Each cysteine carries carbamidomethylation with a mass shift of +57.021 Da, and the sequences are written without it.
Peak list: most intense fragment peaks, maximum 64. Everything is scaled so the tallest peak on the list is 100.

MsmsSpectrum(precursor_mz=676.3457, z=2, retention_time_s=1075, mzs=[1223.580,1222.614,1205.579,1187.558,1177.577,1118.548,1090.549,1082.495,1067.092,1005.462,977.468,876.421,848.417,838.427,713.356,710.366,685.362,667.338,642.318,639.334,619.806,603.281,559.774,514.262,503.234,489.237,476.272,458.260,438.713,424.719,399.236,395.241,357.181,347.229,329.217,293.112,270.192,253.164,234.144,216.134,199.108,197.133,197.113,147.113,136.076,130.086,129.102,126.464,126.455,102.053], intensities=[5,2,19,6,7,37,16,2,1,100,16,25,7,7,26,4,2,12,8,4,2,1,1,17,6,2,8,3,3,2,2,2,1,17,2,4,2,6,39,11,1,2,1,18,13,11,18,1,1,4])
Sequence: LREDQAYELSK (near certain, 99%)
Molecular formula: C58H94N16O21
Theoretical neutral mass: 1350.6779 Da
Intensity explained: 93%
Cleavages seen: 10 of 10
From protein: MEI5 protein (SMACR_08410, A0A8S8ZLR3)
Position in protein: 235-245
Organism: Sordaria macrospora
Fragment matches: y1 147.113; y2 234.144; y3 347.229; y4 476.272; y5 639.334; y6 710.366; y7 838.427; y9 1082.495; y10++ 619.806; b2 270.192; b3 399.236; b4 514.262; b5 642.318; b6 713.356; b6++ 357.181; b7 876.421; b7++ 438.713; b8 1005.462; b8++ 503.234; b9 1118.548; b9++ 559.774; b10 1205.579; y1-H2O 129.102; y1-NH3 130.086; y2-H2O 216.134; y3-H2O 329.217; y4-H2O 458.260; b2-NH3 253.164; b10-H2O 1187.558; a6 685.362; a8 977.468; a9 1090.549; a10 1177.577; precursor-H2O++ 667.338; int YE 293.112; Imm-Y 136.076

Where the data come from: The biological source of the sample is Sordaria macrospora. Conditions of this sample: strain: R19027 (wild type); genotype: wild type; genome: PRJNA391581; material: mycelium; time: 7 days; medium: BMM liquid medium; method: trypsin digestion, pH 8. Enzymatic digestion was performed using trypsin.